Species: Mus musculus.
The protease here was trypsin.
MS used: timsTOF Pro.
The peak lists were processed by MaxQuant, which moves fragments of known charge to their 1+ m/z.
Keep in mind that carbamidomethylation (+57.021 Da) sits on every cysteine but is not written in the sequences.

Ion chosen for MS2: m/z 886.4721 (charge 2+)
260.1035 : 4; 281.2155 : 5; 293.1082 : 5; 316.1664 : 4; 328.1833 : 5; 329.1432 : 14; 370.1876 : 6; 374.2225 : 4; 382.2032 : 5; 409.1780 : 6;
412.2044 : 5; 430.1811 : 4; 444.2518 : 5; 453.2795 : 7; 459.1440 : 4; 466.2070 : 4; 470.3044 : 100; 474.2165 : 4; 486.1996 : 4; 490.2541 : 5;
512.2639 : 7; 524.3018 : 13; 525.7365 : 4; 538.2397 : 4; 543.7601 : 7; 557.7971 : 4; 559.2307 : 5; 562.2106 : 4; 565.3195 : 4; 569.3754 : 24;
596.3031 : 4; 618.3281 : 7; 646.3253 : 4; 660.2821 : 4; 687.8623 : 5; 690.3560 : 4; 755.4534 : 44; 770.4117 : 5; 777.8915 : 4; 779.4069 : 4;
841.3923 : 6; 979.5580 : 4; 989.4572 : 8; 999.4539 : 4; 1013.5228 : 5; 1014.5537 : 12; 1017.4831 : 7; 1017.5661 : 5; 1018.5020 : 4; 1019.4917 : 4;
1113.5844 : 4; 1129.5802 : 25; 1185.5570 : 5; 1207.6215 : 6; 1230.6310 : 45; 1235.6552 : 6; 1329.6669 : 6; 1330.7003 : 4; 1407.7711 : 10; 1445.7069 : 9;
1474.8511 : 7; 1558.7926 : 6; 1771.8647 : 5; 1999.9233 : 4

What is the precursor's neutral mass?
1770.930 Da, where the mass equals 2 times (m/z − 1.00728).

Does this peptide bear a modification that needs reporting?
No.

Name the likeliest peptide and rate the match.
- TILDVTDQMWVPVVR | 0.99

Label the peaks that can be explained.
470.3044 is y4 | 569.3754 is y5 +V | 755.4534 is y6 +W | 1014.5537 is y8 +QM | 1129.5802 is y9 +D | 1230.6310 is y10 +T | 779.4069 is y13 2+ +LDV | 1017.4831 is b9 | 453.2795 is y4-NH3 | 524.3018 is b5-H2O | 1185.5570 is b10-H2O | 260.1035 is int(QM) | 328.1833 is int(LDV)

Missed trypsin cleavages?
No missed cleavages.

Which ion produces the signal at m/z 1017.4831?
The peak at m/z 1017.4831 belongs to b9, i.e. the first 9 residues (TILDVTDQM), charge 1+.